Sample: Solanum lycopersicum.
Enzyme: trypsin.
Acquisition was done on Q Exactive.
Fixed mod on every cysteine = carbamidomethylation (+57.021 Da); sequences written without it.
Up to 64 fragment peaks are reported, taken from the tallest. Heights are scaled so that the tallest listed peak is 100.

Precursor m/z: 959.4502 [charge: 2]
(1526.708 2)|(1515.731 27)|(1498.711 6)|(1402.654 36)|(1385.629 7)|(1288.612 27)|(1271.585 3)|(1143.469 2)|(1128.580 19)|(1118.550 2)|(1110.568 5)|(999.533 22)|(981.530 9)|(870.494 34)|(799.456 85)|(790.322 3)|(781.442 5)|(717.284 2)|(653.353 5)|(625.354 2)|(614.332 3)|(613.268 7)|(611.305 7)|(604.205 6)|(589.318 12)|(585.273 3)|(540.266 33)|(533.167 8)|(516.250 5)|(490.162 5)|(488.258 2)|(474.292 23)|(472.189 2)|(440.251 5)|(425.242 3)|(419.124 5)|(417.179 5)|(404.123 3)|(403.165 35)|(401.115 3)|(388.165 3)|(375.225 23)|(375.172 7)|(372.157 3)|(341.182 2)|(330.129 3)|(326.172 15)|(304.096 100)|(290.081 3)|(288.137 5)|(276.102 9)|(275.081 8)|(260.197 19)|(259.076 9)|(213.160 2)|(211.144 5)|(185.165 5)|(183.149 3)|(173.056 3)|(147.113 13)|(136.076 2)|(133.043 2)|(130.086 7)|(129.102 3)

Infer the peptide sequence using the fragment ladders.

The neutral mass calculated from the precursor m/z 959.4502 and charge 2+ is 1916.886 Da.

y ladder (C-terminus first), start = water + proton (19.018):
y1 147.113: +128.095 = K
y2 260.197: +113.084 = L/I
y3 375.225: +115.028 = D
y4 474.292: +99.067 = V
y5 589.318: +115.026 = D
y7 799.456: +210.138 = a gap that fits L/I + P (order open)
y8 870.494: +71.038 = A
y9 999.533: +129.039 = E
y10 1128.580: +129.047 = E
y11 1288.612: +160.032 = C(+57.02)
y12 1402.654: +114.042 = N
y13 1515.731: +113.077 = L/I
Final y -> MH+: 402.16 = unidentified residues

Reading from the N-terminal end, the b series starts at a proton (1.007):
b2 173.056: +172.049 = a gap that fits D + G (order open)
b3 304.096: +131.040 = M
b4 403.165: +99.069 = V
b5 516.250: +113.085 = L/I
b7 790.322: +274.072 = a gap that fits C(+57.02) + N (order open)

These steps get as far as <gap 172.049>MVLNCEEA<gap 210.138>DVDLK, leaving the gaps open. Each L may be isoleucine.

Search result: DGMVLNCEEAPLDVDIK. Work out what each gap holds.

Gap 172.049 -> DG (172.048)
Gap 210.138 -> PL (210.137)
Whole peptide: calculated 1916.886 Da, measured 1916.886.

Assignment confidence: very strong, 99%
Fragment assignments: 147.11 -> y1; 260.20 -> y2; 375.23 -> y3; 474.29 -> y4; 589.32 -> y5; 799.46 -> y7; 870.49 -> y8; 999.53 -> y9; 1128.58 -> y10; 1288.61 -> y11; 1402.65 -> y12; 1515.73 -> y13; 173.06 -> b2; 304.10 -> b3; 403.17 -> b4; 516.25 -> b5; 790.32 -> b7; 129.10 -> y1-H2O; 130.09 -> y1-NH3; 781.44 -> y7-H2O; 981.53 -> y9-H2O; 1110.57 -> y10-H2O; 1271.59 -> y11-NH3; 1385.63 -> y12-NH3; 1498.71 -> y13-NH3; 613.27 -> b6-NH3; 276.10 -> a3; 375.17 -> a4; 488.26 -> a5; 183.15 -> int. PL-CO; 185.17 -> int. VL-CO; 211.14 -> int. PL; 213.16 -> int. VL; 275.08 -> int. NC; 288.14 -> int. GMV; 290.08 -> int. CE; 326.17 -> int. PLD; 330.13 -> int. EEA; 388.17 -> int. LNC; 401.12 -> int. CEE-H2O; 404.12 -> int. NCE; 419.12 -> int. CEE; 425.24 -> int. PLDV; 490.16 -> int. CEEA; 533.17 -> int. NCEE; 540.27 -> int. PLDVD; 653.35 -> int. PLDVDI; 133.04 -> imm(C(cam))